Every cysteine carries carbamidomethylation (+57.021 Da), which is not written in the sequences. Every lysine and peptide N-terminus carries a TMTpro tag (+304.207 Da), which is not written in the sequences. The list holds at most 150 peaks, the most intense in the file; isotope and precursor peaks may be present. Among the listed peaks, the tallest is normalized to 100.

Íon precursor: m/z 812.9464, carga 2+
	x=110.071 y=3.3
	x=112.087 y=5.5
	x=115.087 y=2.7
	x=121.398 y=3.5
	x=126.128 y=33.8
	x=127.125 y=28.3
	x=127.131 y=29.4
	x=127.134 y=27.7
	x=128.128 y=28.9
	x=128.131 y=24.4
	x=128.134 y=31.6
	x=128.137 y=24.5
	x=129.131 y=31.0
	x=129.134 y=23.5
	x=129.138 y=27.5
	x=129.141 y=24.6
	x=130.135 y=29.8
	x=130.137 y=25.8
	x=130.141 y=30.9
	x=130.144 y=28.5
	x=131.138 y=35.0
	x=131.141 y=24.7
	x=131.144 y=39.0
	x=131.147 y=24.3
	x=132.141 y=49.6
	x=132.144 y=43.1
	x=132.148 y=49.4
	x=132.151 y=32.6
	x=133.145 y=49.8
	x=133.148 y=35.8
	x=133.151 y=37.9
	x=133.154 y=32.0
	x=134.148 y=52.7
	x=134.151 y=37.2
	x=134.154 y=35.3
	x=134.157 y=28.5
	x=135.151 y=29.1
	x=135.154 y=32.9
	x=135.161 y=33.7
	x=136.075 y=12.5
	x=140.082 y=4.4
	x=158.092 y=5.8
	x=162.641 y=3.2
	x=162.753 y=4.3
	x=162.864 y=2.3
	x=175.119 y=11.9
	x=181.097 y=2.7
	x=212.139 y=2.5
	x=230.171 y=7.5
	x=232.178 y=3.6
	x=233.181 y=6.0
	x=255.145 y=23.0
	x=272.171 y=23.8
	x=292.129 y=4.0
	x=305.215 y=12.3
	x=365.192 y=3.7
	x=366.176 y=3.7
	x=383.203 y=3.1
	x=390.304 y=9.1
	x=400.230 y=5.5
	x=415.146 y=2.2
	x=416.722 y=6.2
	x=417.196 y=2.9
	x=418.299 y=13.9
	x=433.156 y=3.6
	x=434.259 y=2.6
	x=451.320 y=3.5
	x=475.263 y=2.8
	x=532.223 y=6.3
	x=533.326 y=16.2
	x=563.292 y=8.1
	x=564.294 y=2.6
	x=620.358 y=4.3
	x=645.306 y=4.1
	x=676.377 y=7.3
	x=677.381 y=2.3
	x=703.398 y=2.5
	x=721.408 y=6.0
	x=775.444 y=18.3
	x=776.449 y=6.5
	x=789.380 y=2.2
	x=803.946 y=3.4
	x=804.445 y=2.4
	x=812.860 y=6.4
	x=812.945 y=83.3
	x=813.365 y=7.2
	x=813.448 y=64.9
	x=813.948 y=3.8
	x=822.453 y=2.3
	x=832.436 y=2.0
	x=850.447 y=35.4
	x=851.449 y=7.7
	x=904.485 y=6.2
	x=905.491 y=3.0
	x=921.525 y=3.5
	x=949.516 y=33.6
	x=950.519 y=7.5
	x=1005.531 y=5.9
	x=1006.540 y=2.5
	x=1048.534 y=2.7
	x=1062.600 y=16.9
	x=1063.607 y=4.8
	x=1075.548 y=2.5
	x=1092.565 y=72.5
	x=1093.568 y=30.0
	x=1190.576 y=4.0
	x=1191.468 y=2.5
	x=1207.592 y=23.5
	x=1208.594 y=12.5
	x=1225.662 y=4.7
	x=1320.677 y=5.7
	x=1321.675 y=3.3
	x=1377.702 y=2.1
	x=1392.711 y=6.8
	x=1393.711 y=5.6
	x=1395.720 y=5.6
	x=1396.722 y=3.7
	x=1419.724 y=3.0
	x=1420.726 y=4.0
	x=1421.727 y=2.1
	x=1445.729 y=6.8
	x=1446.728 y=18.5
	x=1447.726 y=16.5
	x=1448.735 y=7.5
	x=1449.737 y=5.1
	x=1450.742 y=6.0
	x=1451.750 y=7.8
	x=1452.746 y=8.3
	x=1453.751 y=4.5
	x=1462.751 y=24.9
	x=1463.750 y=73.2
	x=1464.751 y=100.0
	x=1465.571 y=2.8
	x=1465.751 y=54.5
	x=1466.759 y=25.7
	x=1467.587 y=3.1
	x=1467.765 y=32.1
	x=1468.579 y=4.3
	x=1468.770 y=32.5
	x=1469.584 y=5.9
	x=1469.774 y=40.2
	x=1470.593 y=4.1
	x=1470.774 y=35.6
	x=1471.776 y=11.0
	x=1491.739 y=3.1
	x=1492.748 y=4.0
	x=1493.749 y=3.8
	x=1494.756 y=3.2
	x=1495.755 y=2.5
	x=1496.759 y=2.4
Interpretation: IDSTEVIYQPR
Confidence in the match: secure
Close rivals: none close
PTMs: only the fixed ones; Theoretical neutral mass: 1623.8793 Da; Precursor error: -0.6 ppm; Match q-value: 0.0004; Protein match: Serine/threonine-protein kinase STK11 (STK11, Q15831); Protein positions: 29-39; Taxon: Homo sapiens; Observed mass: 1623.878 Da; Order not shown by the fragments: none
Peak identities: p(2+) at 812.95, y(9) at 1092.57, p(2+) 13C at 813.45, tag reporter at 134.15, tag reporter at 133.15, tag reporter at 132.14, tag reporter at 132.15, tag reporter at 132.14, tag reporter at 131.14, tag reporter at 133.15, tag reporter at 134.15, tag reporter at 133.15, b(5) at 850.45, tag reporter at 134.15, tag reporter at 131.14, tag reporter at 126.13, tag reporter at 135.16, b(6) at 949.52, tag reporter at 135.15, tag reporter at 132.15, tag reporter at 133.15, tag reporter at 128.13, tag reporter at 129.13, tag reporter at 130.14, y(9) 13C at 1093.57, tag reporter at 130.14, tag reporter at 127.13, tag reporter at 135.15, tag reporter at 128.13, tag reporter at 134.16, tag reporter at 130.14, tag reporter at 127.13, tag reporter at 127.13, tag reporter at 129.14, tag reporter at 130.14, tag reporter at 131.14, tag reporter at 129.14, tag reporter at 128.14, tag reporter at 128.13, tag reporter at 131.15, y(2) at 272.17, tag reporter at 129.13, y(10) at 1207.59, y(2)-17 at 255.15, y(6) at 775.44, b(7) at 1062.60, b(2) at 533.33, b(1) at 418.30, immonium Y at 136.08, y(10) 13C at 1208.59, tag ion at 305.22, y(1) at 175.12, a(1) at 390.30, y(4) at 563.29, b(5) 13C at 851.45, b(6) 13C at 950.52, y(5) at 676.38, y(6) 13C at 776.45, y(7) at 904.49, b(4) at 721.41, y(8) at 1005.53, y(1)-17 at 158.09, y(3) at 400.23, immonium R-17 at 112.09, b(7) 13C at 1063.61, b(8) at 1225.66, b(3) at 620.36, y(10)-17 at 1190.58, YQ internal at 292.13, p(2+) 13C2 at 813.95, DSTE internal at 433.16, a(6) at 921.53, p-18(2+) at 803.95, y(3)-17 at 383.20, y(7) 13C at 905.49, STEV internal at 417.20, y(4) 13C at 564.29, b(4)-18 at 703.40, y(8) 13C at 1006.54, y(9)-17 at 1075.55, p-18(2+) 13C at 804.45, y(5) 13C at 677.38, a(5) at 822.45, b(5)-18 at 832.44

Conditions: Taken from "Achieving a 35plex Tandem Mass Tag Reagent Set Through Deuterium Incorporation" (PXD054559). Species: Homo sapiens. The digesting enzyme was trypsin. Fragment ions were generated by HCD.